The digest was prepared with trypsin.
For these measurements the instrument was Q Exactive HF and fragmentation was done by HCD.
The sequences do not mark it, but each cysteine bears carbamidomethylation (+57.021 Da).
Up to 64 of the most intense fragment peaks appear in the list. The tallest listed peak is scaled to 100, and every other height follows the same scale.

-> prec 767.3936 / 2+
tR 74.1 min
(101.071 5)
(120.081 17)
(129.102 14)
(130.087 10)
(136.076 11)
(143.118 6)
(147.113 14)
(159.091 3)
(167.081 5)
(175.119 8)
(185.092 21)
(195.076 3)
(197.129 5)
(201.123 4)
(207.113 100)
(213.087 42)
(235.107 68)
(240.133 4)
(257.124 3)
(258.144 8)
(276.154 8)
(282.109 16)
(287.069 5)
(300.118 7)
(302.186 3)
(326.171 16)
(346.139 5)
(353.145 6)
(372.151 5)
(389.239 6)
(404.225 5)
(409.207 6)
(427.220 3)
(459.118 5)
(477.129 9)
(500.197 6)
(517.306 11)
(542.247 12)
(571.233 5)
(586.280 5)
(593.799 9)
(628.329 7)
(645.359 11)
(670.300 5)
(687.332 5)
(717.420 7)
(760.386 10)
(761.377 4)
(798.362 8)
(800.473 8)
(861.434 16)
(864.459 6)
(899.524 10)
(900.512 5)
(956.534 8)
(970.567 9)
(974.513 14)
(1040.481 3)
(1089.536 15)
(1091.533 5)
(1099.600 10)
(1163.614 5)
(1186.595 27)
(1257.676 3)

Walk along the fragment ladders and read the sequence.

From precursor m/z 767.3936 and charge 2+, the neutral mass comes to 1532.773 Da.

y series (read from the C-terminus; start 19.018, water plus a proton):
y1 147.113: +128.095 = K
y2 276.154: +129.041 = E
y3 389.239: +113.085 = L/I
y4 517.306: +128.067 = Q
y5 645.359: +128.053 = Q
y6 760.386: +115.027 = D
y7 861.434: +101.048 = T
y8 974.513: +113.079 = L/I
y9 1089.536: +115.023 = D
y10 1186.595: +97.059 = P
MH+ exceeds the last y ion by 347.18, corresponding to a stretch that the mass alone does not identify

Together the steps give (347.18 Da)PDLTDQQLEK, with each open stretch written as its mass. Read L as L or I.

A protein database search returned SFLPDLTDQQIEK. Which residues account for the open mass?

347.18 Da is SFL, whose residues add up to 347.185.
The whole peptide comes to 1532.772 Da, against 1532.773 measured.

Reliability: confident, 99%
Peak assignments:
101.07	Q immonium
120.08	F immonium
129.10	y1-H2O
130.09	y1-NH3
147.11	y1
185.09	PD-CO internal
207.11	a2
213.09	PD internal
235.11	b2
257.12	QQ internal
258.14	y2-H2O
276.15	y2
326.17	LPD internal
372.15	DQQ internal
389.24	y3
427.22	PDLT internal
517.31	y4
542.25	PDLTD internal
593.80	y10 2+
628.33	y5-NH3
645.36	y5
670.30	PDLTDQ internal
760.39	y6
861.43	y7
974.51	y8
1089.54	y9
1186.60	y10